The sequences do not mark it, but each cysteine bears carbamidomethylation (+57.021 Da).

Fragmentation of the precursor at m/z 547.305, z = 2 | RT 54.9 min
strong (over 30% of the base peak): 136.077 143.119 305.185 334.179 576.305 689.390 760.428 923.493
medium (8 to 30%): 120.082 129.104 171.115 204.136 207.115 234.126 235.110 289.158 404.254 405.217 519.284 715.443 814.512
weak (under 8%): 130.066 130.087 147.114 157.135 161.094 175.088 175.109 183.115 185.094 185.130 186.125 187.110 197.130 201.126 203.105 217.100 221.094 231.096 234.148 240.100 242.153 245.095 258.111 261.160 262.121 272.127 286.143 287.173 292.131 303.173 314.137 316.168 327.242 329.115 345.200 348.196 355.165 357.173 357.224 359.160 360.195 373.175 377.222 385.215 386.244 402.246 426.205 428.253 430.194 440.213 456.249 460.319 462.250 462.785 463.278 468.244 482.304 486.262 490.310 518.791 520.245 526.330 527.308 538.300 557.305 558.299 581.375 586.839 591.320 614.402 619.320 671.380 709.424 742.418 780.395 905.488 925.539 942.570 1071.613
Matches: {"GIYALGDVTGK": "99%"}
Modified residues: none; Matched intensity: 74%; Backbone bonds with an ion: 10 of 10; Precursor neutral mass: 1092.595 Da
Identified fragments: 129.104 [y1-H2O]; 130.087 [y1-NH3]; 136.077 [immonium Y]; 143.119 [a2]; 147.114 [y1]; 157.135 [int AL-CO]; 171.115 [b2]; 183.115 [int VT-H2O]; 185.130 [int AL]; 186.125 [y2-H2O]; 187.110 [y2-NH3]; 201.126 [int VT]; 204.136 [y2]; 207.115 [int YA-CO]; 235.110 [int YA]; 242.153 [int ALG]; 272.127 [int GDV]; 286.143 [int LGD]; 287.173 [y3-H2O]; 305.185 [y3]; 316.168 [b3-H2O]; 334.179 [b3]; 345.200 [y7^2]; 348.196 [int IYA]; 373.175 [int GDVT]; 377.222 [a4]; 385.215 [int LGDV]; 386.244 [y4-H2O]; 404.254 [y4]; 405.217 [b4]; 462.250 [y9^2]; 518.791 [y10^2]; 519.284 [y5]; 538.300 [precursor-H2O^2]; 558.299 [y6-H2O]; 576.305 [y6]; 671.380 [y7-H2O]; 689.390 [y7]; 742.418 [y8-H2O]; 760.428 [y8]; 905.488 [y9-H2O]; 923.493 [y9]

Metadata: The protease used was trypsin. MS instrument: Orbitrap Fusion Lumos | fragmentation: HCD.